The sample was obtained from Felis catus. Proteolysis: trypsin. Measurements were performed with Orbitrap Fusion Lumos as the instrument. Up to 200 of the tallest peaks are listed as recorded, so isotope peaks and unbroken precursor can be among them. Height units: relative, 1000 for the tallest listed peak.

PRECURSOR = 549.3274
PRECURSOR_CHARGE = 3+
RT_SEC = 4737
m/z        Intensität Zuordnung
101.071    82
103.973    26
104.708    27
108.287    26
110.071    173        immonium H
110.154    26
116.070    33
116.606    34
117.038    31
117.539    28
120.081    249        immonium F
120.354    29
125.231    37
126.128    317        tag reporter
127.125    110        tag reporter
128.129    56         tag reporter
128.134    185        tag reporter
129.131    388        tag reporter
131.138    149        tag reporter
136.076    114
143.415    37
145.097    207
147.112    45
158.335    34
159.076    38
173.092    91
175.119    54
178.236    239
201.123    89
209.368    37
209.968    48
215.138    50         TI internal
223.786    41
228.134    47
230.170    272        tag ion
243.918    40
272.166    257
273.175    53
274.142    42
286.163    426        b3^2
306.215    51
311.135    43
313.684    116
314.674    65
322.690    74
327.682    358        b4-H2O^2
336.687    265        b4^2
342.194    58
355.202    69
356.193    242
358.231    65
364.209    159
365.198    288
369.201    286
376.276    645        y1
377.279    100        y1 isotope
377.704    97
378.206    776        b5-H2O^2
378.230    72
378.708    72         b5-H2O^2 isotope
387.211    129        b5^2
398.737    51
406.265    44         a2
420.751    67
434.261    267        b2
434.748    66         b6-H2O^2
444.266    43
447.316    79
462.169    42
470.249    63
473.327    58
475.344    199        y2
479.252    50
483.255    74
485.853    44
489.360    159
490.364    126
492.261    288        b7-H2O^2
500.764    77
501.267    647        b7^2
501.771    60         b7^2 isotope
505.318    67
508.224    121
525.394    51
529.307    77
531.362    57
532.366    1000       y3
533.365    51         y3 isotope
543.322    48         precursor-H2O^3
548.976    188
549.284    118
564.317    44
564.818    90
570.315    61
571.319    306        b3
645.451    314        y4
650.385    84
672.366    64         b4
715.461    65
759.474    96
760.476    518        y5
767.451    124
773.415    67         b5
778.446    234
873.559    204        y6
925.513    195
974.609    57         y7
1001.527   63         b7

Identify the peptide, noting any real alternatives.
(tmt)-GFHTTIDIGVK(tmt)
Confidence in the match: almost certain, 99%

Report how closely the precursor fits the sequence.
Calculated m/z: 549.3274; error: -0.1 ppm.

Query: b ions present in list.
b2, b3, b4, b5 and b7.

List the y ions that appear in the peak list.
y1, y2, y3, y4, y5, y6 and y7.

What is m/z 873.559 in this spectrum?
At m/z 873.559: y6, corresponding to the last 6 residues (IDIGVK), charge 1+.